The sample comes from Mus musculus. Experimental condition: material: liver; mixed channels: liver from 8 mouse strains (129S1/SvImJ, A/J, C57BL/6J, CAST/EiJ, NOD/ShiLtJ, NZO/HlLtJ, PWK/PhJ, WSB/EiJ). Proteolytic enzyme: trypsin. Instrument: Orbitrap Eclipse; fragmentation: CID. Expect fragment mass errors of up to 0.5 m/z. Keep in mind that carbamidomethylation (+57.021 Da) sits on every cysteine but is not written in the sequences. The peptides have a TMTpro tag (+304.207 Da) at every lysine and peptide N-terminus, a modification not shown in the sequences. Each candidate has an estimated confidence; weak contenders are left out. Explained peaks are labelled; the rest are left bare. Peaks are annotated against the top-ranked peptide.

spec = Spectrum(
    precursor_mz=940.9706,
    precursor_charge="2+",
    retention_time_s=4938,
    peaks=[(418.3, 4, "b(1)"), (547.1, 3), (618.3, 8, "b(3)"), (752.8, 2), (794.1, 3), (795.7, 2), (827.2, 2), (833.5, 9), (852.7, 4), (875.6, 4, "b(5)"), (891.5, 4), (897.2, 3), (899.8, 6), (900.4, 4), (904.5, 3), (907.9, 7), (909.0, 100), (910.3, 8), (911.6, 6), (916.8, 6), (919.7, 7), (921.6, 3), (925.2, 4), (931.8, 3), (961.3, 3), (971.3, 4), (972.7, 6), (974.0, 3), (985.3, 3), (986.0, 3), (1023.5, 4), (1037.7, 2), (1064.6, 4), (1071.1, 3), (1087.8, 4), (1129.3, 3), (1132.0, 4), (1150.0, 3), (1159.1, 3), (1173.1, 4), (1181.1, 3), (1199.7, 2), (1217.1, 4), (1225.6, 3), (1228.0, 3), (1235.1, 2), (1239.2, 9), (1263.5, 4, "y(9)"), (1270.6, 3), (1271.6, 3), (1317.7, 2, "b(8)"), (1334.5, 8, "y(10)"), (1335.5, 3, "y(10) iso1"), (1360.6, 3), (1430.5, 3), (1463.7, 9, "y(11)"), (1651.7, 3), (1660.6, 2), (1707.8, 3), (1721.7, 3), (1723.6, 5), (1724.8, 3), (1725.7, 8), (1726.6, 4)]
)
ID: LEAPCQQWM[+15.9949]ELR, probable
Precursor error: +1.1 ppm
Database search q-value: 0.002
Source protein: 5-hydroxyisourate hydrolase (Urah, Q9CRB3)
Protein positions: 31-42
Measured neutral mass: 1879.927 Da